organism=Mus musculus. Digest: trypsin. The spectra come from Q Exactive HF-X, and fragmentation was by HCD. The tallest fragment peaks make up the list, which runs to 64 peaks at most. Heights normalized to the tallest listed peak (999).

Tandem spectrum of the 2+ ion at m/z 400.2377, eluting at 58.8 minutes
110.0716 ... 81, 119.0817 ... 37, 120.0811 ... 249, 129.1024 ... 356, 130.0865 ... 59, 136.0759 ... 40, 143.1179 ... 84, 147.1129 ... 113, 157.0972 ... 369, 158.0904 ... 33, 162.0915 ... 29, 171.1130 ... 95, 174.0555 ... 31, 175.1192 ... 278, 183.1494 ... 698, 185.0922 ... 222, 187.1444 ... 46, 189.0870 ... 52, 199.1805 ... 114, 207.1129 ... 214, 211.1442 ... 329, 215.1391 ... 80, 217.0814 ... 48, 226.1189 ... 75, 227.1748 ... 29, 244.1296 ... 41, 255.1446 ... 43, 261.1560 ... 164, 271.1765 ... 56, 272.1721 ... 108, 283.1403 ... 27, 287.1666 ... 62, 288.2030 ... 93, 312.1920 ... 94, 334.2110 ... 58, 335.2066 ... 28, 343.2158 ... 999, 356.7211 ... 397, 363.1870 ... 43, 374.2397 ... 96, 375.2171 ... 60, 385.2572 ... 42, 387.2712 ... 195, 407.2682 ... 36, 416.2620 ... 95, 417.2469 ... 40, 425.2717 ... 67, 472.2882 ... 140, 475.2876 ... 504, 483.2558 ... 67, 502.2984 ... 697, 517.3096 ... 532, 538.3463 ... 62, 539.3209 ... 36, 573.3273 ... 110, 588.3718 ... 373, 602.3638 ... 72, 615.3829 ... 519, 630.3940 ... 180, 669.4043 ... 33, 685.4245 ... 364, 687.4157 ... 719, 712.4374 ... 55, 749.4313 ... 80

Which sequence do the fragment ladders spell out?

For precursor m/z 400.2377 and charge 2+: neutral mass 798.461 Da.

Take water plus a proton (19.018) as the start and read the y series from the C-terminus:
y1 175.1192: +156.1014 = R
y2 288.2030: +113.0838 = L/I
y3 387.2712: +99.0682 = V
y4 502.2984: +115.0272 = D
y5 615.3829: +113.0845 = L/I
y6 712.4374: +97.0545 = P
The last y ion falls 87.03 short of MH+, which corresponds to S

This spectrum was matched to SPIDVIR, which has a computed mass of 798.460 Da. The steps do not tell L from I, so the letters chosen there are not shown by the ladders.

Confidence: 99%
Ions assigned: a2+ 157.0972, y1-NH3+ 158.0904, y1+ 175.1192, b2+ 185.0922, y2-NH3+ 271.1765, y2+ 288.2030, y6++ 356.7211, y3+ 387.2712, y4+ 502.2984, y5+ 615.3829, y6+ 712.4374